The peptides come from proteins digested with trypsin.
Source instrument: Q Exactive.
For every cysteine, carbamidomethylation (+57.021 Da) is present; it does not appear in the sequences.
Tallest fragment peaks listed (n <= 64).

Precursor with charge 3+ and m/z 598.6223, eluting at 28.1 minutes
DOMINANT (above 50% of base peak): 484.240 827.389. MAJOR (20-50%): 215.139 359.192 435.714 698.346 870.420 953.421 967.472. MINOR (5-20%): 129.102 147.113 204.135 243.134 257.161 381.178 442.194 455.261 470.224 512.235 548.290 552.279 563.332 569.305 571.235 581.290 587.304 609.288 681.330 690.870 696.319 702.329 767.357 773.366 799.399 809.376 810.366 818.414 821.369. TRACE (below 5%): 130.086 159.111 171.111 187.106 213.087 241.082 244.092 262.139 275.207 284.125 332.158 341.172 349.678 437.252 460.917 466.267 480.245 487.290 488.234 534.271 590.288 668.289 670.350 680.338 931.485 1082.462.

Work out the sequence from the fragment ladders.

The 3+ precursor at m/z 598.6223 corresponds to a neutral mass of 1792.845 Da.

Reading from the C-terminal end, the y series starts at water plus a proton (19.018):
y1 147.113: +128.095 = K
y2 262.139: +115.026 = D
y3 359.192: +97.053 = P
y4 488.234: +129.042 = E
y5 587.304: +99.070 = V
y6 702.329: +115.025 = D
y7 773.366: +71.037 = A
y8 870.420: +97.054 = P
y9 967.472: +97.052 = P
MH+ exceeds the last y ion by 826.38, corresponding to an unread stretch

b ions in order from the N-terminus, measured from a proton (1.007):
b(n) 257.161: +256.154 = maybe K + Q; order not shown
b(n) 455.261: +198.100 = maybe P + T; order not shown
b(n) 569.305: +114.044 = N
b(n) 698.346: +129.041 = E
b(n) 827.389: +129.043 = E

Result: (256.154 Da)(198.100 Da)NEEPPADVEPDK, incomplete where a mass is shown.

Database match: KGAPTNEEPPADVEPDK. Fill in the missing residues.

256.154 = KGA (calculated 256.154)
198.100 = PT (calculated 198.100)
Total: 1792.848 Da calculated, 1792.845 Da from the precursor.

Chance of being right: 99%
Peak assignments: 129.102: y1-H2O, 130.086: y1-NH3, 147.113: y1, 213.087: internal-PD, 244.092: internal-NE, 257.161: b3, 262.139: y2, 284.125: internal-PAD, 349.678: b7++, 359.192: y3, 381.178: internal-PPAD, 435.714: y8++, 437.252: b5-H2O, 442.194: internal-PTNE, 455.261: b5, 470.224: y4-H2O, 480.245: internal-PPADV, 484.240: y9++, 488.234: y4, 512.235: internal-PADVE, 552.279: b6-NH3, 569.305: b6, 571.235: internal-PTNEE, 587.304: y5, 609.288: internal-PPADVE, 668.289: internal-PTNEEP, 670.350: a7, 680.338: b7-H2O, 698.346: b7, 702.329: y6, 773.366: y7, 799.399: a8, 809.376: b8-H2O, 810.366: b8-NH3, 827.389: b8, 870.420: y8, 967.472: y9